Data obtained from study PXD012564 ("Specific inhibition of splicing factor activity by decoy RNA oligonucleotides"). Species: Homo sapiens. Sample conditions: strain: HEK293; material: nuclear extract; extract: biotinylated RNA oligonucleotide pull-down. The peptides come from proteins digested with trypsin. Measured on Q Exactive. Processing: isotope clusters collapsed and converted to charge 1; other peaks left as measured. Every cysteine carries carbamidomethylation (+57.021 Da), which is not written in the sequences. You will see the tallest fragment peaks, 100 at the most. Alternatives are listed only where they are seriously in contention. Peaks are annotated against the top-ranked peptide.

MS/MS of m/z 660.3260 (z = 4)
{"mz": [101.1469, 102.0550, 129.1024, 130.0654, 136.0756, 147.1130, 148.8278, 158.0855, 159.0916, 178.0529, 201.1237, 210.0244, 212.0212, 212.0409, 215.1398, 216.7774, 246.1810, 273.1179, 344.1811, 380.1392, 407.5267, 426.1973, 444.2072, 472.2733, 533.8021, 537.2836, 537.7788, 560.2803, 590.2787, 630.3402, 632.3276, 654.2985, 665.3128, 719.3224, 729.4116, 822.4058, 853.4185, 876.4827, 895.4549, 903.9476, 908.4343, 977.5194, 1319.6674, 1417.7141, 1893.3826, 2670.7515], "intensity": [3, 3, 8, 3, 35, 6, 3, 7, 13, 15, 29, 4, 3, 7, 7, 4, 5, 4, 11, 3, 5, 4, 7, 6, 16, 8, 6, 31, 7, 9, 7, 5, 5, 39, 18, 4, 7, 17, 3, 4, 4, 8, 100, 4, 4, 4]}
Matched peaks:
102.06,Imm-E
129.10,y1-H2O+
136.08,Imm-Y
147.11,y1+
159.09,Imm-W
246.18,y2+
344.18,y3-NH3+
590.28,y5+
719.32,y6+
853.42,b14++
903.95,b15++
Peptide: KNICWGTQSKPLYETIEDNDVK (90%)
Calculated monoisotopic mass: 2637.2745 Da
Error: +0.2 ppm
Bonds covered: 6 of 21
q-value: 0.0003
Source protein: Large ribosomal subunit protein mL65 (MRPS30, Q9NP92)